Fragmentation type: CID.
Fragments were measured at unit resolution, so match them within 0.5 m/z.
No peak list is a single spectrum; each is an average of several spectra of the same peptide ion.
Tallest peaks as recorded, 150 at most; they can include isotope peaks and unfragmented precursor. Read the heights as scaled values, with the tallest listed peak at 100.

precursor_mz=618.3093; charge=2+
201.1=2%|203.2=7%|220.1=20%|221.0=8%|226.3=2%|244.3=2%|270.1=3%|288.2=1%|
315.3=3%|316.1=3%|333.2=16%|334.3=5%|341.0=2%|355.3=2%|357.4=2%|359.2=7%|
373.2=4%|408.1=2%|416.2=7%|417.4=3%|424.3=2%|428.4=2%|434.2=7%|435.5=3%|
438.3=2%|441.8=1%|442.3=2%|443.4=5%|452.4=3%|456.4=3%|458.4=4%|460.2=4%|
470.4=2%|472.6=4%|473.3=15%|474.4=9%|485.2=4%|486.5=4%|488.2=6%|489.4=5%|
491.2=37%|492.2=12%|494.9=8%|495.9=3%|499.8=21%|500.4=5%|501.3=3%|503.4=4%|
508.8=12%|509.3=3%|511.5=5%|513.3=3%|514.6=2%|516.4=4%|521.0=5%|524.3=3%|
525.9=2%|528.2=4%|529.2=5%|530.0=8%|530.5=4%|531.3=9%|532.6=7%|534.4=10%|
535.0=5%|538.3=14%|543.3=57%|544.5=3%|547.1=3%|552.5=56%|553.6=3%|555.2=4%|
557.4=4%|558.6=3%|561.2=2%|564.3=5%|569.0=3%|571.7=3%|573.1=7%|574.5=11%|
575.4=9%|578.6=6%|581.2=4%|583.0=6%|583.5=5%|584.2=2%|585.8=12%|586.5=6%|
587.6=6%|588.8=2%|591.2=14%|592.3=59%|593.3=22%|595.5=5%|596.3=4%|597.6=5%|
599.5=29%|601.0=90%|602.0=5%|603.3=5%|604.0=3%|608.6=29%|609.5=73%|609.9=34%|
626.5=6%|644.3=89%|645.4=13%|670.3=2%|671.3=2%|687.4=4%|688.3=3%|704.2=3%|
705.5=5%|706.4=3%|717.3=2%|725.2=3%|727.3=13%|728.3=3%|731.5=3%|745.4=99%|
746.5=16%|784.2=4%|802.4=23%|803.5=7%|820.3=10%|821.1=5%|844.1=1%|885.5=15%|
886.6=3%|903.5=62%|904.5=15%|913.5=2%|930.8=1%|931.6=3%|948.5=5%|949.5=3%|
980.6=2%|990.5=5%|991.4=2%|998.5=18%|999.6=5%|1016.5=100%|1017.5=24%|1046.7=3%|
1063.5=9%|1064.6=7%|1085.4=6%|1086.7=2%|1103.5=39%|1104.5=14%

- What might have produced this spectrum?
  {"ATDKDITGTLSN": "99%"}

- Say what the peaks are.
  220.1 y2; 270.1 b3-H2O; 333.2 y3; 434.2 y4; 473.3 y5-H2O; 491.2 y5; 492.2 y5 iso1; 508.8 b10++; 513.3 b5-H2O; 531.3 b5; 552.5 b11++; 592.3 y6; 593.3 y6 iso1; 609.5 precursor-H2O++; 644.3 b6; 645.4 b6 iso1; 687.4 y7-H2O; 727.3 b7-H2O; 745.4 b7; 746.5 b7 iso1; 802.4 b8; 803.5 b8 iso1; 820.3 y8; 885.5 b9-H2O; 886.6 b9-H2O iso1; 903.5 b9; 904.5 b9 iso1; 948.5 y9; 949.5 y9 iso1; 998.5 b10-H2O; 1016.5 b10; 1017.5 b10 iso1; 1063.5 y10; 1064.6 y10 iso1; 1103.5 b11; 1104.5 b11 iso1

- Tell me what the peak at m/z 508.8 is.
  m/z 508.8 is labelled b10++, which refers to the first 10 residues (ATDKDITGTL), charge 2+.

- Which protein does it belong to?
  Ribosyldihydronicotinamide dehydrogenase [quinone] (NQO2, P16083), residues 51 to 62.

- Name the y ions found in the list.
  y2, y3, y4, y5, y6, y8, y9 and y10.